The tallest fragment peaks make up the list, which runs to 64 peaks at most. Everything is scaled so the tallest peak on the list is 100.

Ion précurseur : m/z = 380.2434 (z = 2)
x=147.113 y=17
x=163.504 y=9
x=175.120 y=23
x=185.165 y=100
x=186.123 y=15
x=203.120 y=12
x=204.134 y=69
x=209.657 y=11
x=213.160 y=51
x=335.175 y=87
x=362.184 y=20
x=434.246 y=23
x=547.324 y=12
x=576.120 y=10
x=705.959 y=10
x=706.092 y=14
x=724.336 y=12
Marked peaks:
147.113: y1
185.165: a2
186.123: y2-H2O
204.134: y2
213.160: b2
335.175: y3
434.246: y4
547.324: y5
Putative peptide: LVIVMGK, probability 99%
Modifications: none
Mass error: -0.2 ppm
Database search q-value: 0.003
Protein match: Isoform IIb of Profilin-2 (PFN2, P35080-2)
Protein positions: 110-116
Organism: Homo sapiens
Neutral mass: 758.472 Da
Order not shown by the fragments: L1-V2

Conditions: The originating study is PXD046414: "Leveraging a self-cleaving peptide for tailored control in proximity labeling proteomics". The biological material was derived from Homo sapiens. Sample conditions: material: cells; extract: streptavidin pull-down of biotinylated proteins. Proteolytic enzyme: trypsin. Measurements were performed with Q Exactive HF as the instrument. Note that fragments of known charge are reported as if singly charged.